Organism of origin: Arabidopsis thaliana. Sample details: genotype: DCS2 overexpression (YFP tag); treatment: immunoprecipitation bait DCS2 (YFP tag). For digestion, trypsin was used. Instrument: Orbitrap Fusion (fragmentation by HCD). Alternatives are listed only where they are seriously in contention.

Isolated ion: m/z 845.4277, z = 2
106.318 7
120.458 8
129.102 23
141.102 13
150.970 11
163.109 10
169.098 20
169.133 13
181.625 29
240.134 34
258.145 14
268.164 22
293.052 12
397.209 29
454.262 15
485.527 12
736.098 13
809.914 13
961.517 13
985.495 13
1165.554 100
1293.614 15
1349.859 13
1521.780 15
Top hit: APVEKPVFMSEEGAAK
Probability correct: 90%
PTMs: none
Formula: C75H120N18O24S
Theoretical neutral mass: 1688.8444 Da
Intensity explained: 61%
Bond coverage: 5 of 15
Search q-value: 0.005
Observed mass: 1688.841 Da
Order not fixed by the main ion series: P6-K16
Assigned peaks: {"y(1)-H2O": 129.102, "a(2)": 141.102, "b(2)": 169.098, "EK-H2O internal": 240.134, "EK internal": 258.145, "b(3)": 268.164, "b(4)": 397.209, "y(15) 2+": 809.914, "y(11)": 1165.554, "y(14)": 1521.780}